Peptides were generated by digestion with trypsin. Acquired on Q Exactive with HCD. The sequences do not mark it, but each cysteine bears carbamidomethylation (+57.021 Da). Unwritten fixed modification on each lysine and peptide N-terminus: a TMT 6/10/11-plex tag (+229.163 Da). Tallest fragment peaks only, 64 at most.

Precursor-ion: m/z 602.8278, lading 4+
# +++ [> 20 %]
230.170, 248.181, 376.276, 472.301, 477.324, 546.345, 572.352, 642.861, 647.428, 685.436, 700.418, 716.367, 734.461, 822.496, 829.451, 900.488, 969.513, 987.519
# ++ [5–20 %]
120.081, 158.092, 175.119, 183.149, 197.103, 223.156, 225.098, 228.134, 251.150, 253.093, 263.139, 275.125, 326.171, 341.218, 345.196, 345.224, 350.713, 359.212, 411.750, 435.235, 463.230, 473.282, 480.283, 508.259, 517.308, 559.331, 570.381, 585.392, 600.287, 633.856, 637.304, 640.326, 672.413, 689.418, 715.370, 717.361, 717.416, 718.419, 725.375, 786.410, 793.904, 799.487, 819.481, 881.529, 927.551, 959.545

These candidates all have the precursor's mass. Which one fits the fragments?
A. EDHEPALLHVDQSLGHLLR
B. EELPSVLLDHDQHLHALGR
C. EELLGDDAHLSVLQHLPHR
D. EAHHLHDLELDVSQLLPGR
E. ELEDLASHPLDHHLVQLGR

Option: E; peptide: ELEDLASHPLDHHLVQLGR. Matches (b and y ions) = 2 for A, 3 for B, 2 for C, 2 for D and 18 for E.

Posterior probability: 99%
Fragment annotation:
158.092 → y1-NH3
175.119 → y1
197.103 → SH-CO internal
223.156 → HL-CO internal
225.098 → SH internal
228.134 → VQ internal
230.170 → whole tag
251.150 → HL internal
253.093 → DH internal
275.125 → HH internal
326.171 → PLD internal
341.218 → LVQ internal
345.224 → y3
359.212 → b1
411.750 → y7(2+)
435.235 → SHPL internal
463.230 → HPLD internal
472.301 → b2
473.282 → y4
480.283 → y8(2+)
572.352 → y5
600.287 → PLDHH internal
633.856 → y11-H2O(2+)
642.861 → y11(2+)
685.436 → y6
716.367 → b4
725.375 → b11(2+)
793.904 → b12(2+)
822.496 → y7
829.451 → b5
900.488 → b6
959.545 → y8
969.513 → b7-H2O
987.519 → b7